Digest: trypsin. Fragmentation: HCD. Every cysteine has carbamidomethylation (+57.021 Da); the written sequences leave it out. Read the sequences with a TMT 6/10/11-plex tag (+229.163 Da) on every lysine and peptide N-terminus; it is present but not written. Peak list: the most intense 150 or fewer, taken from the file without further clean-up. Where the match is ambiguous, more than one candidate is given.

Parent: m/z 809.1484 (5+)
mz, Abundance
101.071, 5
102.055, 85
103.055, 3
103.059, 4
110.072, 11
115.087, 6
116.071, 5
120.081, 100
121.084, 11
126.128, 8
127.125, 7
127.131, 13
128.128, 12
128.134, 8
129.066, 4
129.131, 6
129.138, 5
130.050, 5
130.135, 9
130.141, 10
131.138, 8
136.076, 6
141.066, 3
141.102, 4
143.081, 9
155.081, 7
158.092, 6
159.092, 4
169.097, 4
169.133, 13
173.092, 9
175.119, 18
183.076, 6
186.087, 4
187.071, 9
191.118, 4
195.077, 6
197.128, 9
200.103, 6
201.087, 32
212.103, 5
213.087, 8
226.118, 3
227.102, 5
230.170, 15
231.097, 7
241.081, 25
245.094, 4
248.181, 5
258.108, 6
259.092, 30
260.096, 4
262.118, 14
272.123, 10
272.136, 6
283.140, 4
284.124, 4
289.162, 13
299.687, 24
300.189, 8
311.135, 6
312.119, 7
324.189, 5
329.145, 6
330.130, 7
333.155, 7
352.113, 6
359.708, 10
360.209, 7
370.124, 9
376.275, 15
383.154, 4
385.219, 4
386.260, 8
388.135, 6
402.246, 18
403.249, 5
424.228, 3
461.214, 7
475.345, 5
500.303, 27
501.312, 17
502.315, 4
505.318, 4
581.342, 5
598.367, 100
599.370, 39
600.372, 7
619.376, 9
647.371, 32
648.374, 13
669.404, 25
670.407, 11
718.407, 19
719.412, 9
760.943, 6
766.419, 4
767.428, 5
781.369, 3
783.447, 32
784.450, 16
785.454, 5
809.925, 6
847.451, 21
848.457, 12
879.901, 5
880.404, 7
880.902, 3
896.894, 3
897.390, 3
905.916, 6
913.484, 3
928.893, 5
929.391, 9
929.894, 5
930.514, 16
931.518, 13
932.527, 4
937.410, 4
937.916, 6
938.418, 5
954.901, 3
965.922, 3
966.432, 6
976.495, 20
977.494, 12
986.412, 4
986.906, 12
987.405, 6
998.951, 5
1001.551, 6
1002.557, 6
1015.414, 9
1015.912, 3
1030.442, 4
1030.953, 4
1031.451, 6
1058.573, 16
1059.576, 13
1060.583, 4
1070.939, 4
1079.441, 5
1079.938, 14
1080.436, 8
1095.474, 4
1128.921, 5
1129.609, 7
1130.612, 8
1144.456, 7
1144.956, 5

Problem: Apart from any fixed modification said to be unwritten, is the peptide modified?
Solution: Yes. The peptide carries the following: oxidation on M9, phosphorylation on S11 and phosphorylation on S13.

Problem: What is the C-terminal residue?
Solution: Arginine, R.

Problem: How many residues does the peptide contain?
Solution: A total of 34 residues.

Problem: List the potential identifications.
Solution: GVNFAEEPM[+15.9949]RS[+79.9663]DS[+79.9663]ENGEEEEAAEAGAFNAPVINR, confident, 99%

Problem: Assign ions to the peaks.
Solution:
mz,ion
101.071,AG-CO internal
102.055,imm E
103.059,imm E isotope
115.087,AA-CO internal
120.081,imm F
121.084,imm F isotope
126.128,reporter
127.125,reporter
127.131,reporter
128.128,reporter
128.134,reporter
129.066,AG internal
129.131,reporter
129.138,reporter
130.135,reporter
130.141,reporter
131.138,reporter
141.102,AP-CO internal
143.081,AA internal
158.092,y1-NH3
169.097,AP internal
169.133,PV-CO internal
173.092,AE-CO internal
175.119,y1
183.076,AE-H2O internal
186.087,NA internal
187.071,GE internal
197.128,PV internal
200.103,AGA internal
201.087,AE internal
227.102,EP internal
230.170,cleaved tag
231.097,EE-CO internal
241.081,EE-H2O internal
245.094,PM[+15.9949] internal
258.108,EAG internal
259.092,EE internal
260.096,EE internal isotope
262.118,NF internal
272.123,EAA internal
272.136,y2-NH3
283.140,NAP internal
289.162,y2
299.687,y5++
300.189,y5++ isotope
312.119,AEE-H2O internal
329.145,AEAG internal
330.130,AEE internal
333.155,NFA internal
370.124,EEE-H2O internal
385.219,y3-NH3
386.260,b2
388.135,EEE internal
402.246,y3
403.249,y3 isotope
500.303,b3
581.342,y5-NH3
598.367,y5
599.370,y5 isotope
600.372,y5 2nd isotope
619.376,a4
647.371,b4
648.374,b4 isotope
669.404,y6
670.407,y6 isotope
718.407,b5
719.412,b5 isotope
766.419,y7-NH3
783.447,y7
784.450,y7 isotope
785.454,y7 2nd isotope
847.451,b6
848.457,b6 isotope
913.484,y8-NH3
928.893,b14-H3PO4++
929.391,b14-H3PO4++ isotope
929.894,b14-H3PO4++ 2nd isotope
930.514,y8
931.518,y8 isotope
932.527,y8 2nd isotope
976.495,b7
977.494,b7 isotope
1001.551,y9
1002.557,y9 isotope
1058.573,y10
1059.576,y10 isotope
1060.583,y10 2nd isotope
1129.609,y11
1130.612,y11 isotope

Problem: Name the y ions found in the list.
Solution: y1, y2, y3, y5, y6, y7, y8, y9, y10 and y11.

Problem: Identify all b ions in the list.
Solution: b2, b3, b4, b5, b6 and b7.

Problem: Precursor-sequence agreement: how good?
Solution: theoretical_mz=809.1468; error=+2.0 ppm.